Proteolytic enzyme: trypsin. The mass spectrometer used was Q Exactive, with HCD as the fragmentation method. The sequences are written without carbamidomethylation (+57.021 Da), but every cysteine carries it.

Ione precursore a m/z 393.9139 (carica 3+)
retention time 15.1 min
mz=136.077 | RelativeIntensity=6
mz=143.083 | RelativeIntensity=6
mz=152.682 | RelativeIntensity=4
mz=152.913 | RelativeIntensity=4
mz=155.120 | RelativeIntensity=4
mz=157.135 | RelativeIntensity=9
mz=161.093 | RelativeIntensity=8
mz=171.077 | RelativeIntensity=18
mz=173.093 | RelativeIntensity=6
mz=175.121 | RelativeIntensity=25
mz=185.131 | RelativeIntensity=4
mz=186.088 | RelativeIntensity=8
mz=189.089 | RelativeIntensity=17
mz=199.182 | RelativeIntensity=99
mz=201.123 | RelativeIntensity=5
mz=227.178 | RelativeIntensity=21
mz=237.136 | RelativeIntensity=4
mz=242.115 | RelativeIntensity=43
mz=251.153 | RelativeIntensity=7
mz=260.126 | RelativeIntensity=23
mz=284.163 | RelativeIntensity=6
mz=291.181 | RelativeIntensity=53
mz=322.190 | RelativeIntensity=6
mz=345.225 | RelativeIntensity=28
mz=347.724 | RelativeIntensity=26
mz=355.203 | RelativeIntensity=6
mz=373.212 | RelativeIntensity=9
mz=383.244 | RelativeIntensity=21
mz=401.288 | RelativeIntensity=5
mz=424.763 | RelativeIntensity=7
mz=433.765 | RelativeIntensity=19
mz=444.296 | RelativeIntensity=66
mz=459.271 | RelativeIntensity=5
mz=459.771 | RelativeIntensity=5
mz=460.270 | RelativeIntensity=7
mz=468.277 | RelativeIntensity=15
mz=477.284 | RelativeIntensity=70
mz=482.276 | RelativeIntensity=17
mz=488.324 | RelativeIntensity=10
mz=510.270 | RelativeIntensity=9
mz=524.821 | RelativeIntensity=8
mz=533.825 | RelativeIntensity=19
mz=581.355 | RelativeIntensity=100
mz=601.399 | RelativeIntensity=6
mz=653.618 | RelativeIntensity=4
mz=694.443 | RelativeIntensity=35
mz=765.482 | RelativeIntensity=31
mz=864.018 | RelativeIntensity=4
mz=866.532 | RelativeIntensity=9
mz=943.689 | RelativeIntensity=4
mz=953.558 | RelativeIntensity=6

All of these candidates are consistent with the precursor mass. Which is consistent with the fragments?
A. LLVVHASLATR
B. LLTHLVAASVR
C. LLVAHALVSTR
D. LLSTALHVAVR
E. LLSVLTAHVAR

D, sequence LLSTALHVAVR.

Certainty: very high
Peak labels:
157.135,int(AL-CO)
161.093,int(ST-CO)
171.077,int(ST-H2O)
173.093,int(TA)
175.121,y1
185.131,int(AL)
189.089,int(ST)
199.182,a2
227.178,b2
237.136,int(HV)
242.115,int(STA-H2O)
251.153,int(LH)
260.126,int(STA)
291.181,y5++
322.190,int(ALH)
345.225,y3
347.724,y6++
373.212,int(LSTA)
383.244,y7++
424.763,y8-H2O++
433.765,y8++
444.296,y4
477.284,y9++
524.821,y10-H2O++
533.825,y10++
581.355,y5
694.443,y6
765.482,y7
866.532,y8
953.558,y9